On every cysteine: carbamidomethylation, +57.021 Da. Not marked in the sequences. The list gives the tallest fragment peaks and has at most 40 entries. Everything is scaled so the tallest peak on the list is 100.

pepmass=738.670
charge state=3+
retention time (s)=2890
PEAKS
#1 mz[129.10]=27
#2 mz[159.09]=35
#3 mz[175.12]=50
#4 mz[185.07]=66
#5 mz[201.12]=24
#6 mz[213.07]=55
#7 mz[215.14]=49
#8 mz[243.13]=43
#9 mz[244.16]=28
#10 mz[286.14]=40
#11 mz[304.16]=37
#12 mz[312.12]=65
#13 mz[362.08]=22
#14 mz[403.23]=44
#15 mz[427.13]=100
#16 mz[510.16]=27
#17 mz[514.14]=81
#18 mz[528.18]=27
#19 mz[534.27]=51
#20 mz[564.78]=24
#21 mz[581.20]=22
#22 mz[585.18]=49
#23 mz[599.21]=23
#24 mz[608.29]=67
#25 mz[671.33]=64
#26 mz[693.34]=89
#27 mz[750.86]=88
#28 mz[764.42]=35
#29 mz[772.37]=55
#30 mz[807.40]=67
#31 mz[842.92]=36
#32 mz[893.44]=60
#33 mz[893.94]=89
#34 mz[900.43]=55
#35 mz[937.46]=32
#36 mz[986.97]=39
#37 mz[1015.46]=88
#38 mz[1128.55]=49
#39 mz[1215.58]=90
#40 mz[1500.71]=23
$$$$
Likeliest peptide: (+42.01)-PECTAIDGLSLDQTHMVER - highly likely
Molecular formula: C91H148N26O34S2 | Calculated monoisotopic mass: 2213.0093 Da | Share of listed intensity explained: 59% | Species: Homo sapiens | Observed mass: 2212.988 Da | Stretches of unproven order: P1-C3, G8-L9
Annotated peaks:
1215.58,y10
893.94,y16++ isotope
693.34,y12++
750.86,y13++
1015.46,y8
807.40,y14++
608.29,y10++
671.33,y5
893.44,y16++
900.43,y7
772.37,y6
534.27,y4
175.12,y1
1128.55,y9
403.23,y3
286.14,IDG internal
304.16,y2
842.92,y15++
201.12,LS internal
564.78,y9++
1500.71,y13

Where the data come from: Origin (species): Homo sapiens. Fragmented using HCD.